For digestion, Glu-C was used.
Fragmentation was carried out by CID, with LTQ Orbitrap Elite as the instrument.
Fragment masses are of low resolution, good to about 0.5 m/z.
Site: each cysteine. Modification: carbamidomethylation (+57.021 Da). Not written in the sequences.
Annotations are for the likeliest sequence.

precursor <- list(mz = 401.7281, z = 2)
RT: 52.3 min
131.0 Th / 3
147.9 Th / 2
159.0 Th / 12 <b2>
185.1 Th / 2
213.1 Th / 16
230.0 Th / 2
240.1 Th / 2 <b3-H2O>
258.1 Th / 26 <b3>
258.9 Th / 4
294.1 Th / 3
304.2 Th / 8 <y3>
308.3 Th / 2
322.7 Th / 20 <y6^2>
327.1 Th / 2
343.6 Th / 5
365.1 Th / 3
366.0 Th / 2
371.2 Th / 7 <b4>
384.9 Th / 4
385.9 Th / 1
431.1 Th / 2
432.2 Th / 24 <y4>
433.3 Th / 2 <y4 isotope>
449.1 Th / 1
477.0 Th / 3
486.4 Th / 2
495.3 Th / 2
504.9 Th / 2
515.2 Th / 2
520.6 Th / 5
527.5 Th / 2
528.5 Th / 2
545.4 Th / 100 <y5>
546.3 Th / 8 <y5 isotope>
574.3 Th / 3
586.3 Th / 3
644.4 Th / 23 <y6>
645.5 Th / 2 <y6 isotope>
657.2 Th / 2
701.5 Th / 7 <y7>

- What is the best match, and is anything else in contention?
  TGVIKPGM
Chance of being right: 99%

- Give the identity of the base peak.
  You are looking at y5 at m/z 545.4, which corresponds to the last 5 residues (IKPGM), charge 1+.

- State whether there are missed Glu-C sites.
  None were missed.